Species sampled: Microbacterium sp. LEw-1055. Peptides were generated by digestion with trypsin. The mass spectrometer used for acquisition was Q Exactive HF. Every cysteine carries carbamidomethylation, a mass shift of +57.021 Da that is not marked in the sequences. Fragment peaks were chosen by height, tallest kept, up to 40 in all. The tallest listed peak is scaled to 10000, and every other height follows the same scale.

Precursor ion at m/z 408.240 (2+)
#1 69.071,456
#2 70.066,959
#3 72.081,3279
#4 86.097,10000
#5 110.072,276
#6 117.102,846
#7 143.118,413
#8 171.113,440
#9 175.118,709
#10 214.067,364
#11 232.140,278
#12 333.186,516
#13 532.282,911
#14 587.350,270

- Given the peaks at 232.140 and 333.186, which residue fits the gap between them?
  gap=101.046; residue=threonine (T); residue mass=101.048

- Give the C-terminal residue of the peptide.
  R (arginine).

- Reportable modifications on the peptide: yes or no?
  Modifications to report: none.

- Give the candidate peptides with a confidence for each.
  IGIAQTGR 99%

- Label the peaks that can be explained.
  * 86.097 = immonium L/I
* 143.118 = a2
* 171.113 = b2
* 175.118 = y1
* 232.140 = y2
* 333.186 = y3
* 532.282 = y5